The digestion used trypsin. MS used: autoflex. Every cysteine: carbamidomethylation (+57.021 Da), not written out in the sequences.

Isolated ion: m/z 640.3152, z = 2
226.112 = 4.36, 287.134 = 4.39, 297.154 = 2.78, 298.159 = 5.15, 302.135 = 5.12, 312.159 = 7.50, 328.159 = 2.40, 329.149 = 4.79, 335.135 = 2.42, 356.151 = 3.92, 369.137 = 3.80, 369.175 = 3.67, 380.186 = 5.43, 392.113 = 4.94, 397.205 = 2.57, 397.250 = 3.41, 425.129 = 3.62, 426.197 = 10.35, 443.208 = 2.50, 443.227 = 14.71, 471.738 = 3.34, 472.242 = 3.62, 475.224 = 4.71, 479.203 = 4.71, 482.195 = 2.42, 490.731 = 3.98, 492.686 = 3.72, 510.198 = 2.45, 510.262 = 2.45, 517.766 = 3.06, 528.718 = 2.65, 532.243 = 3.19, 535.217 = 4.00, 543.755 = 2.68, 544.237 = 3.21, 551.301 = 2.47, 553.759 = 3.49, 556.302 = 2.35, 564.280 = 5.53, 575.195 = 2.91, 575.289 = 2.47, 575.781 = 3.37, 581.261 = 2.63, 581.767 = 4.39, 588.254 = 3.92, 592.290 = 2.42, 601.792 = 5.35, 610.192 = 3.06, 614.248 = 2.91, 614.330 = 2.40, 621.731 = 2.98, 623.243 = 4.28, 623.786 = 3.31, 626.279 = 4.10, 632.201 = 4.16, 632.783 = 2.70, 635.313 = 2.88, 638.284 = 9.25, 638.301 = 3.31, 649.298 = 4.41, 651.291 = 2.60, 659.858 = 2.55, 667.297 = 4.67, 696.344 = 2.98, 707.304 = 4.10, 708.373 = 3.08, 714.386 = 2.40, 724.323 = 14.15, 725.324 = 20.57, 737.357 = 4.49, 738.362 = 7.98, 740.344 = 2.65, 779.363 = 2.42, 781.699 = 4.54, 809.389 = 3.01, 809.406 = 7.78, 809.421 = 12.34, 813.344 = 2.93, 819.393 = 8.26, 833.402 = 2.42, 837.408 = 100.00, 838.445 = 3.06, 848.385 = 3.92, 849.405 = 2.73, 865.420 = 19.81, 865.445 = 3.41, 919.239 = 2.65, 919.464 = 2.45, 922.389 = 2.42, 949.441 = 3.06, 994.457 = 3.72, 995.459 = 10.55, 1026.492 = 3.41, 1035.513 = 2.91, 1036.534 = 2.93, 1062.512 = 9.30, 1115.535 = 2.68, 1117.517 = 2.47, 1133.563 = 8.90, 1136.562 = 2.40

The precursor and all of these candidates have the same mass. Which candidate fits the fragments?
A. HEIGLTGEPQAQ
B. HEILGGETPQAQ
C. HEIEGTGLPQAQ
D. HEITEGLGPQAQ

Option C.

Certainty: very strong
Explained peaks: 443.227 y4, 556.302 y5, 714.386 y7, 380.186 b3, 667.297 b6, 724.323 b7, 837.408 b8, 1062.512 b10, 1133.563 b11, 328.159 y3-18, 329.149 y3-17, 426.197 y4-17, 649.298 b6-18, 819.393 b8-18, 1115.535 b11-18, 297.154 int PQA